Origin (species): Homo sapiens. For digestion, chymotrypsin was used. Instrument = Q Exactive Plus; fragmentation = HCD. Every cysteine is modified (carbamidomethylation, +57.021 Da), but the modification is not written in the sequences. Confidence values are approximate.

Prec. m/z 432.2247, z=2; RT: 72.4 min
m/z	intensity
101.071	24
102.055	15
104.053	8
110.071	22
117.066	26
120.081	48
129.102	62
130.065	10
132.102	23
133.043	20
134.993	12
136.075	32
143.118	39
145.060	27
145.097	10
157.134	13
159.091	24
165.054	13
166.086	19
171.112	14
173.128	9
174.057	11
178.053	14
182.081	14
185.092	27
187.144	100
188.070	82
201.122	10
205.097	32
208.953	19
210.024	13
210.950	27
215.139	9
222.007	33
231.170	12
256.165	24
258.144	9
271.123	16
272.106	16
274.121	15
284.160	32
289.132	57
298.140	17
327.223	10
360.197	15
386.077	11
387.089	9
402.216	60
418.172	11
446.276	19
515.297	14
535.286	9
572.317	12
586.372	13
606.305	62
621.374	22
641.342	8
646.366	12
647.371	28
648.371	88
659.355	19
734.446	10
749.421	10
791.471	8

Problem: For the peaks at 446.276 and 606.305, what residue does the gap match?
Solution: Here the gap is 160.029, a match for cysteine (C) with carbamidomethylation with its residue mass of 160.031.

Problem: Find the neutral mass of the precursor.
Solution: By the relation M = (m/z − 1.00728) × 2, M is 862.435 Da.

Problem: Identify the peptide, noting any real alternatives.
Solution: SGLCKLW, 98%

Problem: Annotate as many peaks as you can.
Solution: 117.066 -> a2, 133.043 -> imm(C(cam)), 145.060 -> b2, 159.091 -> imm(W), 205.097 -> y1, 258.144 -> b3, 360.197 -> y5++, 418.172 -> b4, 446.276 -> y3, 606.305 -> y4, 641.342 -> b6-H2O, 659.355 -> b6

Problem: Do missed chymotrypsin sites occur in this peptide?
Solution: 2 missed, following L3 and L6.

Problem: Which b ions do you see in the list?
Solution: b2, b3, b4 and b6.